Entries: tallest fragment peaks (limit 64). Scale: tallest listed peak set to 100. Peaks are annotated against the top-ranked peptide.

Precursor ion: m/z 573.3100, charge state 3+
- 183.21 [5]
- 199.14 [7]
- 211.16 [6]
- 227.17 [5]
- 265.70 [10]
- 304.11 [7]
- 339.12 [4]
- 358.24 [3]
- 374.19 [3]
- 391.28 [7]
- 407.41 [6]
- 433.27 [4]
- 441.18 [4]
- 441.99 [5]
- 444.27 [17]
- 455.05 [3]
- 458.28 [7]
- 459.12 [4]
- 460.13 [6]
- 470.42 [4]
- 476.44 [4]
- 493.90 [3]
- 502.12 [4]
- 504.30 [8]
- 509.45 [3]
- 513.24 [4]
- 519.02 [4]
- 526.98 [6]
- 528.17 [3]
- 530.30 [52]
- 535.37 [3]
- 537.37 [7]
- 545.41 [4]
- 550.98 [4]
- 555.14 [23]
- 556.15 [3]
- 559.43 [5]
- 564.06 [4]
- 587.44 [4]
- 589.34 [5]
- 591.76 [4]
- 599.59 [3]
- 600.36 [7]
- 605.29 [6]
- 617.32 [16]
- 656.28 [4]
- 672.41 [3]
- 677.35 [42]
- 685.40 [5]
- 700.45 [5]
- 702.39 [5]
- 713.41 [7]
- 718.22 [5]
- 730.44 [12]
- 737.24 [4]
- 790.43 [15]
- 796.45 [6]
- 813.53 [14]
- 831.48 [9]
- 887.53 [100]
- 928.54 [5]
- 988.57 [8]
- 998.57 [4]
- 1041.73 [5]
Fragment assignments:
304.11,y2 +ER
433.27,y3 +E
530.30,y4 +P
265.70,y4(2+)
677.35,y5 +F
790.43,y6 +L
887.53,y7 +P
444.27,y7(2+)
988.57,y8 +T
227.17,b2 +IL
374.19,b3 +F
617.32,b5 +EN
730.44,b6 +L
831.48,b7 +T
928.54,b8 +P
1041.73,b9 +L
513.24,y4-NH3
600.36,b5-NH3
713.41,b6-NH3
813.53,b7-H2O
Likeliest peptide: ILFENLTPLFPEER (prob. 99%)
Formula: C81H124N18O23
Calculated mass: 1716.9087 Da
Mass error: -0.3 ppm
Bonds covered: 10 of 13
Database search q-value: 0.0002
Stretches of unproven order: E4-N5, E13-R14

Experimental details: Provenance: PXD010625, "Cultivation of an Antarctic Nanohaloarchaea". Cleavage enzyme: trypsin. Spectra from Orbitrap Fusion Lumos. Low-resolution MS/MS; allow 0.5 m/z on fragment masses.